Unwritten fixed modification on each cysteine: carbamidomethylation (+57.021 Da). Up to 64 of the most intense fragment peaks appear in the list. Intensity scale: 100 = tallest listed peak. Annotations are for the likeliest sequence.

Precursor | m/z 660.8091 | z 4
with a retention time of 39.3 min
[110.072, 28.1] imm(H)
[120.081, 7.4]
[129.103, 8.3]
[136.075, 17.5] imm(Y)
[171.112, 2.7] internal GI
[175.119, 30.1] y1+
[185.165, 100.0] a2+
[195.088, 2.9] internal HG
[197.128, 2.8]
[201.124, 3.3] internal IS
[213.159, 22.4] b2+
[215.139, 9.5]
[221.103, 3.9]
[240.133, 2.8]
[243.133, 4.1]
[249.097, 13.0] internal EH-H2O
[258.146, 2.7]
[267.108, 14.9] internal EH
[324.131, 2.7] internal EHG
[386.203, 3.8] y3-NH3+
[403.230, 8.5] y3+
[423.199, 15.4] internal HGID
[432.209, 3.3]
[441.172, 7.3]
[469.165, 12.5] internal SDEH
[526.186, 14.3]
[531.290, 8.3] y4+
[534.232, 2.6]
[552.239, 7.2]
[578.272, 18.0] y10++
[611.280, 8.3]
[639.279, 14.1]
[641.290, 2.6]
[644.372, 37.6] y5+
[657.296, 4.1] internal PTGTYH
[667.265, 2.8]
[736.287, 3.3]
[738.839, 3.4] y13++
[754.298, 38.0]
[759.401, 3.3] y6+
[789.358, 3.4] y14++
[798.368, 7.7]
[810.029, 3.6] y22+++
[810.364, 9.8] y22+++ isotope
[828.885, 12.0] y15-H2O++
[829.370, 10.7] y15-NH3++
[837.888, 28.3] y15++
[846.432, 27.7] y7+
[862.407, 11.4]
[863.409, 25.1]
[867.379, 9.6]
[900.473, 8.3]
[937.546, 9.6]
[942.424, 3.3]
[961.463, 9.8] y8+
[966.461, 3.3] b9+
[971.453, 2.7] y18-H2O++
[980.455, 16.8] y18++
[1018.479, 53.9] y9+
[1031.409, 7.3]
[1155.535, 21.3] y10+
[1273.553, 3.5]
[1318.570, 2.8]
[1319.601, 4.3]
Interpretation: VISDEHGIDPTGTYHGDSDLQLDR
How sure: almost certain
Modified residues: none
Calculated monoisotopic mass: 2639.2100 Da
Backbone bonds with an ion: 14 of 23
Protein: Tubulin beta chain (TUBB, P07437)
Species: Homo sapiens
Neutral mass: 2639.207 Da
Residues the ladder does not order: V1-I2, S3-H6, G7-D9, G12-Y14, L22-D23

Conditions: The analysed material came from Homo sapiens. Fragmentation technique: HCD.